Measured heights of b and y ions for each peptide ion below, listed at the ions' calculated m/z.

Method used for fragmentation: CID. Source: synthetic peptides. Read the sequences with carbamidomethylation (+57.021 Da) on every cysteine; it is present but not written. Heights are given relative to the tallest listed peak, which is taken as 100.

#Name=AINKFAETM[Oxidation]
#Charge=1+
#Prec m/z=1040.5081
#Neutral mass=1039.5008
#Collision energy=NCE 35
m/z | relative abundance | label
:--- | :--- | :---
299.171 | 1 | b3+
396.144 | 2 | y3+
427.266 | 39 | b4+
467.181 | 4 | y4+
574.335 | 74 | b5+
614.249 | 16 | y5+
645.372 | 68 | b6+
742.344 | 26 | y6+
774.414 | 100 | b7+
856.387 | 24 | y7+
875.462 | 48 | b8+
969.471 | 1 | y8+

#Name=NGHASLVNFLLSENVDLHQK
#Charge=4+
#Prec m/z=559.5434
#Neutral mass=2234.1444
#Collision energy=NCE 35
m/z | relative abundance | label
:--- | :--- | :---
172.072 | 1 | b2+
206.619 | 1 | y3++
214.119 | 1 | y5+++
234.104 | 2 | b5++
247.141 | 1 | y6+++
263.161 | 1 | y4++
275.171 | 1 | y2+
285.156 | 1 | y7+++
290.646 | 1 | b6++
309.131 | 1 | b3+
320.674 | 1 | y5++
328.170 | 1 | y8+++
340.180 | 14 | b7++
357.181 | 1 | y9+++
370.208 | 1 | y6++
380.168 | 3 | b4+
397.201 | 15 | b8++
412.230 | 1 | y3+
427.230 | 3 | y7++
432.570 | 4 | y11+++
467.200 | 1 | b5+
470.735 | 31 | b9++
491.751 | 10 | y8++
519.607 | 59 | y13+++
525.314 | 2 | y4+
527.277 | 27 | b10++
535.267 | 62 | y9++
552.630 | 1 | y14+++
580.284 | 22 | b6+
583.819 | 15 | b11++
590.325 | 2 | y15+++
591.809 | 99 | y10++
619.335 | 1 | y16+++
627.336 | 3 | b12++
640.341 | 2 | y5+
648.351 | 100 | y11++
654.334 | 1 | b18+++
679.352 | 25 | b7+
688.701 | 1 | y18+++
691.857 | 1 | b13++
721.886 | 60 | y12++
739.410 | 1 | y6+
748.878 | 1 | b14++
793.395 | 11 | b8+
853.453 | 1 | y7+
855.926 | 1 | b16++
884.983 | 1 | y15++
912.468 | 1 | b17++
928.499 | 1 | y16++
940.464 | 8 | b9+
964.018 | 1 | y17++
980.997 | 1 | b18++
982.495 | 1 | y8+
1032.547 | 1 | y18++
1053.548 | 1 | b10+
1061.058 | 1 | y19++
1069.527 | 1 | y9+

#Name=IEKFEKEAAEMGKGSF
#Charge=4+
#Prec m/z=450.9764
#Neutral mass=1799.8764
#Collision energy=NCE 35
m/z | relative abundance | label
:--- | :--- | :---
166.086 | 6 | y1+
186.118 | 1 | b3++
219.621 | 1 | y4++
243.134 | 7 | b2+
248.132 | 2 | y5++
253.118 | 1 | y2+
259.150 | 1 | b6+++
302.164 | 1 | b7+++
310.140 | 3 | y3+
313.652 | 20 | y6++
324.174 | 1 | b5++
349.522 | 18 | b9+++
371.229 | 2 | b3+
378.173 | 2 | y7++
385.522 | 1 | y11+++
392.536 | 89 | b10+++
428.536 | 3 | y12+++
438.235 | 5 | y4+
452.742 | 1 | b7++
455.224 | 1 | b12+++
477.559 | 3 | y13+++
488.261 | 4 | b8++
495.256 | 100 | y5+
513.732 | 1 | y10++
516.929 | 1 | b14+++
518.297 | 3 | b4+
520.257 | 10 | y14+++
523.779 | 15 | b9++
545.940 | 28 | b15+++
563.271 | 31 | y15+++
577.779 | 1 | y11++
588.301 | 80 | b10++
626.297 | 38 | y6+
642.300 | 1 | y12++
647.340 | 6 | b5+
653.821 | 5 | b11++
682.332 | 2 | b12++
715.835 | 1 | y13++
746.379 | 1 | b13++
755.339 | 2 | y7+
774.890 | 1 | b14++
775.435 | 1 | b6+
826.376 | 1 | y8+
844.403 | 1 | y15++
897.413 | 1 | y9+
904.477 | 1 | b7+
975.515 | 1 | b8+
1046.552 | 1 | b9+
1175.594 | 1 | b10+

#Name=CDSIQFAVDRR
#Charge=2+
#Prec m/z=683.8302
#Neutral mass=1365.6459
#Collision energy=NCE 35
m/z | relative abundance | label
:--- | :--- | :---
276.065 | 3 | b2+
331.220 | 30 | y2+
363.097 | 4 | b3+
382.214 | 1 | y6++
446.243 | 2 | y7++
446.247 | 2 | y3+
476.181 | 3 | b4+
502.785 | 2 | y8++
546.301 | 100 | y9++
596.774 | 1 | b10++
604.240 | 4 | b5+
616.353 | 2 | y5+
751.308 | 2 | b6+
763.421 | 3 | y6+
822.345 | 3 | b7+
891.480 | 1 | y7+
921.413 | 3 | b8+
1004.564 | 1 | y8+
1036.440 | 11 | b9+
1091.596 | 1 | y9+
1192.542 | 6 | b10+

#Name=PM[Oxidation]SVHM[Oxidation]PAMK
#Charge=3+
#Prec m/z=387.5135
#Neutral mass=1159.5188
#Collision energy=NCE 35
m/z | relative abundance | label
:--- | :--- | :---
139.580 | 1 | y2++
147.113 | 16 | y1+
175.099 | 6 | y3++
223.625 | 11 | y4++
245.095 | 12 | b2+
278.153 | 7 | y2+
284.631 | 85 | b5++
297.143 | 20 | y5++
332.127 | 3 | b3+
349.190 | 20 | y3+
358.149 | 100 | b6++
365.672 | 14 | y6++
406.675 | 3 | b7++
415.207 | 4 | y7++
431.196 | 22 | b4+
442.194 | 64 | b8++
446.243 | 93 | y4+
458.723 | 41 | y8++
507.714 | 28 | b9++
532.240 | 30 | y9++
568.255 | 23 | b5+
593.279 | 26 | y5+
715.290 | 4 | b6+
730.337 | 2 | y6+
829.406 | 1 | y7+
883.380 | 1 | b8+
916.438 | 1 | y8+

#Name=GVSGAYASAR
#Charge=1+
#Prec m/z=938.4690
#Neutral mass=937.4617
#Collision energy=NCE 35
m/z | relative abundance | label
:--- | :--- | :---
333.188 | 22 | y3+
372.188 | 29 | b5+
404.225 | 61 | y4+
535.251 | 69 | b6+
567.289 | 50 | y5+
606.288 | 92 | b7+
638.326 | 40 | y6+
693.320 | 41 | b8+
695.347 | 100 | y7+
764.357 | 80 | b9+
782.379 | 66 | y8+
881.448 | 14 | y9+

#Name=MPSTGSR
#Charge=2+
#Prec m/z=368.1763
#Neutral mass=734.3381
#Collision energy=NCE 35
m/z | relative abundance | label
:--- | :--- | :---
175.119 | 3 | y1+
210.614 | 1 | y4++
229.101 | 19 | b2+
254.130 | 2 | y5++
262.151 | 3 | y2+
302.656 | 100 | y6++
316.133 | 6 | b3+
319.172 | 10 | y3+
417.180 | 2 | b4+
420.220 | 9 | y4+
474.202 | 3 | b5+
507.252 | 50 | y5+
561.234 | 1 | b6+
604.305 | 97 | y6+

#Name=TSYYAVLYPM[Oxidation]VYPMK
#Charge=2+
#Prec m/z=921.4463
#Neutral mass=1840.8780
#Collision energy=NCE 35
m/z | relative abundance | label
:--- | :--- | :---
278.153 | 1 | y2+
352.150 | 1 | b3+
375.206 | 14 | y3+
441.217 | 1 | y7++
515.214 | 2 | b4+
538.269 | 14 | y4+
579.290 | 1 | y9++
586.251 | 6 | b5+
637.338 | 2 | y5+
664.343 | 1 | y11++
685.319 | 16 | b6+
745.875 | 2 | y12++
784.373 | 2 | y6+
798.403 | 26 | b7+
827.406 | 2 | y13++
870.922 | 1 | y14++
881.426 | 90 | y7+
961.467 | 25 | b8+
1044.489 | 100 | y8+
1058.519 | 1 | b9+
1157.573 | 50 | y9+
1205.555 | 1 | b10+
1256.642 | 17 | y10+
1304.623 | 13 | b11+
1327.679 | 8 | y11+
1467.687 | 22 | b12+
1490.742 | 1 | y12+
1564.739 | 1 | b13+
1695.780 | 3 | b14+
1740.838 | 1 | y14+

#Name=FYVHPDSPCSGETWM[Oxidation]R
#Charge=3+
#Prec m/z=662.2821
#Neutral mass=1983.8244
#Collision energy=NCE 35
m/z | relative abundance | label
:--- | :--- | :---
274.137 | 3 | b4++
305.144 | 2 | y4++
311.139 | 6 | b2+
322.154 | 6 | y2+
380.177 | 1 | b6++
398.176 | 5 | y6++
410.207 | 2 | b3+
441.692 | 14 | y7++
472.219 | 10 | b8++
508.234 | 23 | y3+
547.266 | 12 | b4+
552.234 | 28 | b9++
570.234 | 59 | y9++
595.750 | 20 | b10++
609.281 | 43 | y4+
613.750 | 11 | y10++
624.261 | 15 | b11++
644.319 | 100 | b5+
671.264 | 3 | y11++
688.782 | 28 | b12++
719.790 | 19 | y12++
738.324 | 14 | y5+
739.306 | 24 | b13++
759.346 | 4 | b6+
788.319 | 8 | y13++
795.345 | 20 | y6+
832.346 | 7 | b14++
837.854 | 26 | y14++
846.378 | 15 | b7+
882.377 | 20 | y7+
905.864 | 10 | b15++
919.385 | 9 | y15++
943.431 | 2 | b8+
1042.408 | 2 | y8+
1103.462 | 7 | b9+
1190.494 | 8 | b10+
1247.515 | 1 | b11+
1376.558 | 2 | b12+
1438.573 | 1 | y12+
1477.605 | 1 | b13+

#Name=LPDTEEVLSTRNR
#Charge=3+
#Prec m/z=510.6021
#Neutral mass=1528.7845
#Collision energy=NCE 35
m/z | relative abundance | label
:--- | :--- | :---
175.119 | 1 | y1+
211.144 | 7 | b2+
223.135 | 1 | y3++
273.659 | 1 | y4++
289.162 | 1 | y2+
317.175 | 1 | y5++
326.171 | 4 | b3+
423.251 | 8 | y7++
427.219 | 2 | b4+
445.263 | 1 | y3+
487.773 | 9 | y8++
546.311 | 1 | y4+
552.294 | 12 | y9++
556.261 | 2 | b5+
602.818 | 18 | y10++
621.322 | 1 | b11++
633.343 | 1 | y5+
660.331 | 73 | y11++
678.344 | 1 | b12++
685.304 | 1 | b6+
708.857 | 100 | y12++
746.427 | 1 | y6+
784.372 | 1 | b7+
845.495 | 1 | y7+
974.538 | 1 | y8+

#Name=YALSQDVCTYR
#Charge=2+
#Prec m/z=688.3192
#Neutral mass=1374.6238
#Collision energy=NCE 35
m/z | relative abundance | label
:--- | :--- | :---
235.108 | 20 | b2+
338.182 | 10 | y2+
348.192 | 13 | b3+
407.182 | 1 | y6++
435.224 | 8 | b4+
439.230 | 20 | y3+
471.211 | 8 | y7++
514.727 | 8 | y8++
563.282 | 17 | b5+
571.269 | 71 | y9++
599.261 | 60 | y4+
606.788 | 6 | y10++
678.309 | 10 | b6+
698.329 | 26 | y5+
777.378 | 11 | b7+
813.356 | 66 | y6+
937.408 | 6 | b8+
941.415 | 45 | y7+
1028.447 | 100 | y8+
1038.456 | 6 | b9+
1141.531 | 30 | y9+
1201.519 | 6 | b10+
1212.568 | 3 | y10+

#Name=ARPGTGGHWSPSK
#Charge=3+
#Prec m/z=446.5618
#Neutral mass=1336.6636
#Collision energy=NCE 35
m/z | relative abundance | label
:--- | :--- | :---
147.113 | 12 | y1+
166.102 | 1 | y3++
228.146 | 15 | b2+
234.145 | 6 | y2+
242.137 | 1 | b5++
270.648 | 3 | b6++
299.159 | 3 | b7++
302.658 | 1 | y5++
325.198 | 2 | b3+
331.198 | 24 | y3+
367.688 | 100 | b8++
371.188 | 33 | y6++
382.220 | 10 | b4+
418.230 | 40 | y4+
428.209 | 14 | y8++
460.728 | 22 | b9++
478.733 | 2 | y9++
483.267 | 4 | b5+
504.244 | 54 | b10++
507.244 | 4 | y10++
540.289 | 8 | b6+
552.770 | 17 | b11++
555.770 | 33 | y11++
596.286 | 85 | b12++
597.310 | 58 | b7+
604.309 | 82 | y5+
633.821 | 2 | y12++
734.369 | 24 | b8+
741.368 | 2 | y6+
798.389 | 1 | y7+
855.411 | 1 | y8+
920.449 | 7 | b9+
956.458 | 1 | y9+
1007.481 | 5 | b10+
1013.480 | 1 | y10+
1110.533 | 1 | y11+

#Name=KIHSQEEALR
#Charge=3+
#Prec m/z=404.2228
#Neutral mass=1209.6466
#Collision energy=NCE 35
m/z | relative abundance | label
:--- | :--- | :---
175.119 | 15 | y1+
180.124 | 1 | y3++
190.126 | 1 | b3++
233.642 | 4 | b4++
242.186 | 11 | b2+
288.203 | 18 | y2+
297.672 | 11 | b5++
309.166 | 25 | y5++
359.240 | 38 | y3+
362.193 | 33 | b6++
373.196 | 10 | y6++
379.245 | 27 | b3+
416.712 | 10 | y7++
426.714 | 16 | b7++
466.277 | 100 | b4+
485.241 | 18 | y8++
488.283 | 36 | y4+
518.775 | 6 | b9++
541.783 | 11 | y9++
594.336 | 2 | b5+
617.325 | 38 | y5+
723.378 | 1 | b6+
745.384 | 1 | y6+
832.416 | 2 | y7+
852.421 | 1 | b7+
923.458 | 1 | b8+

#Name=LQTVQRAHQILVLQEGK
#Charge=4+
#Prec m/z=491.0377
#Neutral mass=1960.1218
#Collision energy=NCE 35
m/z | relative abundance | label
:--- | :--- | :---
147.113 | 1 | y1+
167.092 | 1 | y3++
204.134 | 4 | y2+
231.121 | 2 | y4++
242.150 | 8 | b2+
287.663 | 7 | y5++
312.179 | 1 | b8+++
333.177 | 3 | y3+
337.198 | 2 | y6++
343.198 | 2 | b3+
354.865 | 8 | b9+++
363.716 | 3 | b6++
392.560 | 19 | b10+++
393.740 | 8 | y7++
399.235 | 3 | b7++
412.575 | 2 | y11+++
442.266 | 22 | b4+
450.282 | 3 | y8++
461.235 | 17 | y4+
463.277 | 9 | b12+++
464.609 | 5 | y12+++
467.764 | 7 | b8++
500.972 | 2 | b13+++
507.295 | 1 | y13+++
514.311 | 2 | y9++
531.794 | 12 | b9++
540.318 | 4 | y14+++
543.658 | 1 | b14+++
570.325 | 3 | b5+
574.000 | 100 | y15+++
574.320 | 100 | y5+
582.840 | 1 | y10++
586.672 | 2 | b15+++
588.336 | 39 | b10++
605.679 | 4 | b16+++
616.687 | 24 | y16+++
618.359 | 5 | y11++
644.878 | 34 | b11++
673.388 | 26 | y6+
694.412 | 37 | b12++
696.410 | 1 | y12++
726.426 | 2 | b6+
750.954 | 6 | b13++
760.439 | 1 | y13++
786.472 | 11 | y7+
797.463 | 1 | b7+
814.983 | 3 | b14++
860.497 | 1 | y15++
879.505 | 1 | b15++
899.556 | 1 | y8+
934.522 | 1 | b8+
1027.615 | 1 | y9+